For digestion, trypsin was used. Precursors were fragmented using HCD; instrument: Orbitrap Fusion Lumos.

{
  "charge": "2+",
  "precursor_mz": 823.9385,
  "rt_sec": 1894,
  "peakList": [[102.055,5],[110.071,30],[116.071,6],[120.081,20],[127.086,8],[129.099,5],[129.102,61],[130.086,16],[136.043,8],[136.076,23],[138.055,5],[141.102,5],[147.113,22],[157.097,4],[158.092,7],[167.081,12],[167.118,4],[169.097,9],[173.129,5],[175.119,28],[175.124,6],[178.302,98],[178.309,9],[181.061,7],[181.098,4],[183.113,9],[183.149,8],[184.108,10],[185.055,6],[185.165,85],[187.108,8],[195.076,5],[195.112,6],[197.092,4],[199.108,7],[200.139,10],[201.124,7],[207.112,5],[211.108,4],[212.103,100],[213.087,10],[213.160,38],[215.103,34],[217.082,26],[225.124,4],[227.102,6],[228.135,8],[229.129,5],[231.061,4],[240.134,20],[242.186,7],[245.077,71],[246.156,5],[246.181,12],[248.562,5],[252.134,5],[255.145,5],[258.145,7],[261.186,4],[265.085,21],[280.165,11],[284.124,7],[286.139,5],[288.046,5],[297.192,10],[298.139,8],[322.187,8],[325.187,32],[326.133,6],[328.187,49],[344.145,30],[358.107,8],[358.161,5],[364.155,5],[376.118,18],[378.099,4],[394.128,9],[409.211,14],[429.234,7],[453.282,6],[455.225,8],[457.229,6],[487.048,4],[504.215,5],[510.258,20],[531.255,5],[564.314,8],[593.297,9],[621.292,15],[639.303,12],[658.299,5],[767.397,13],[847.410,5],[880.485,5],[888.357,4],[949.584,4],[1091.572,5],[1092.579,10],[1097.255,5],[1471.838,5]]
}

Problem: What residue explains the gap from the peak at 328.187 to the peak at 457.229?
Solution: Spacing 129.042 -> glutamate (E), residue mass 129.043.

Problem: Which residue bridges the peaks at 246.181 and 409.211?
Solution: Taking the difference yields 163.030, in agreement with methionine (M) with dioxidation, residue mass 163.030.

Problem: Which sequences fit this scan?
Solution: IVDEVPNIKETM(diox)VK
ID confidence: 90%

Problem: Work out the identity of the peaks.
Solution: 185.165 = a2 | 129.102 = y1-H2O | 328.187 = b3 | 213.160 = b2 | 325.187 = int PNI | 344.145 = int VDE | 147.113 = y1 | 510.258 = y4 | 376.118 = int ETM(diox)-H2O | 130.086 = y1-NH3 | 621.292 = y5-H2O | 409.211 = y3 | 767.397 = b7 | 246.181 = y2 | 639.303 = y5 | 394.128 = int ETM(diox) | 429.234 = a4 | 326.133 = int VDE-H2O | 457.229 = b4 | 453.282 = int PNIK | 102.055 = imm. E | 880.485 = b8 | 364.155 = int TM(diox)V | 1091.572 = y9

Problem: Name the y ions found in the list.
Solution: y1, y2, y3, y4, y5 and y9.